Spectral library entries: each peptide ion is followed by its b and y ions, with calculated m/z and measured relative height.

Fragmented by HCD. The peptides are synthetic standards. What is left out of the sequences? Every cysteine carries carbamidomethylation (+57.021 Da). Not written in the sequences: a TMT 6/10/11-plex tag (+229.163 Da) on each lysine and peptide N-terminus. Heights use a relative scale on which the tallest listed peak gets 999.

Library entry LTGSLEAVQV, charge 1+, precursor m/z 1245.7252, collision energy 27
343.254 90 b1
444.302 90 b2
501.323 40 b3
588.355 110 b4
701.440 180 b5
830.482 460 b6
901.519 609 b7
903.478 30 y9
1000.588 999 b8
1128.646 450 b9

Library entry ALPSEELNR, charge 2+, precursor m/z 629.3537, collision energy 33
175.119 360 y1
289.162 20 y2
301.207 679 b1
402.246 250 y3
414.291 819 b2
422.712 30 y7++
531.289 230 y4
598.376 90 b4
727.419 330 b5
747.363 30 y6
844.416 999 y7
856.461 549 b6
957.500 350 y8
969.545 170 b7
1083.588 210 b8

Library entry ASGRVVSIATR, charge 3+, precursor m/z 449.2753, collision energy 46
175.119 999 y1
276.167 100 y2
301.185 160 b4++
301.207 150 b1
347.204 210 y3
350.719 50 b5++
388.239 250 b2
400.253 70 b6++
443.769 250 b7++
445.261 250 b3
460.288 120 y4
500.311 70 b8++
547.320 470 y5
646.388 270 y6
745.457 140 y7
799.499 20 b6
886.531 50 b7

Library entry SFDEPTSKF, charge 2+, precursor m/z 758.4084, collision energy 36
317.202 200 b1
464.271 90 b2
523.344 120 y2
579.298 999 b3
610.376 180 y3
675.869 100 b8++
708.340 470 b4
711.424 50 y4
805.393 50 b5
808.477 639 y5
906.441 80 b6
937.519 330 y6
993.473 50 b7
1052.546 120 y7
1199.615 90 y8

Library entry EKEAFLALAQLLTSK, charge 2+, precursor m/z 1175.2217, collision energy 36
359.213 130 b1
376.276 689 y1
463.308 729 y2
564.355 879 y3
624.374 480 b7++
677.440 629 y4
680.916 509 b8++
716.434 679 b9++
780.464 859 b10++
790.524 390 y5
837.006 290 b11++
845.513 559 b3
893.548 100 b12++
916.550 410 b4
918.582 390 y6
989.619 579 y7
996.119 460 y14++
1063.619 609 b5
1102.703 320 y8
1173.740 400 y9
1176.703 669 b6
1247.740 999 b7
1286.824 290 y10
1360.824 579 b8
1431.861 500 b9
1433.893 190 y11
1504.930 160 y12
1559.920 470 b10
1673.004 310 b11
1786.088 120 b12

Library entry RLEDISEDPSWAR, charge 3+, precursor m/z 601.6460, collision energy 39
175.119 260 y1
193.639 60 b1++
246.156 40 y2
250.181 10 b2++
308.664 50 y5++
314.703 160 b3++
372.216 999 b4++
386.271 20 b1
428.758 50 b5++
432.235 50 y3
472.274 80 b6++
519.267 80 y4
536.795 100 b7++
594.309 509 b8++
616.320 849 y5
628.398 10 b3
642.835 20 b9++
686.351 30 b10++
731.347 30 y6
743.425 60 b4
860.390 20 y7
947.422 30 y8
1060.506 30 y9
1187.611 20 b8

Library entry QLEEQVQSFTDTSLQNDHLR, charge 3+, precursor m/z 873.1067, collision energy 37
120.081 270 immonium F
175.119 160 y1
288.203 80 y2
358.229 230 b1
425.262 549 y3
448.241 20 y7++
471.313 350 b2
491.757 30 y8++
540.289 50 y4
542.281 20 y9++
600.355 559 b3
650.318 20 y11++
654.332 150 y5
729.398 470 b4
782.390 200 y6
857.457 999 b5
895.474 120 y7
956.525 340 b6
982.506 180 y8
1083.554 170 y9
1084.584 210 b7
1171.616 40 b8
1198.581 130 y10
1299.629 130 y11
1446.697 30 y12
1533.729 50 y13
1534.759 50 b11

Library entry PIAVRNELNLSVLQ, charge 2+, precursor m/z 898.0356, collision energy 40
147.076 619 y1
260.160 330 y2
327.223 30 b1
440.307 220 b2
505.303 210 b7++
511.344 380 b3
561.845 130 b8++
610.413 180 b4
618.867 999 b9++
675.409 490 b10++
718.925 859 b11++
766.514 50 b5
768.459 90 b12++
1009.599 120 b7
1122.683 50 b8
1236.726 190 b9
1349.810 60 b10
1436.842 110 b11

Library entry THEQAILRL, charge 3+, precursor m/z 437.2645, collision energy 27
132.102 30 y1
234.642 330 b2++
257.689 30 y4++
288.203 170 y2
293.208 10 y5++
299.163 579 b3++
331.218 130 b1
357.237 30 y6++
363.193 999 b4++
398.711 509 b5++
401.287 529 y3
421.758 30 y7++
455.253 70 b6++
468.277 919 b2
490.288 30 y8++
514.371 490 y4
585.408 909 y5
597.319 360 b3
713.467 410 y6
725.378 20 b4
796.415 20 b5
842.509 80 y7

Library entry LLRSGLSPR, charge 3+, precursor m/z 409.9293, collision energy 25
175.119 230 y1
180.106 40 y3++
236.648 30 y4++
272.172 150 y2
306.723 549 b3++
308.674 50 y6++
343.254 200 b1
350.239 110 b4++
359.204 430 y3
386.725 30 y7++
435.292 160 b6++
443.267 110 y8++
456.338 200 b2
472.288 160 y4
478.808 999 b7++
527.335 140 b8++
529.309 280 y5
616.341 440 y6

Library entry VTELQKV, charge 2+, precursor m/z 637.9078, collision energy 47
329.239 729 b1
430.286 370 b2
475.344 370 y2
559.329 999 b3
603.403 120 y3
672.413 440 b4
716.487 160 y4
800.472 190 b5
845.529 100 y5
946.577 130 y6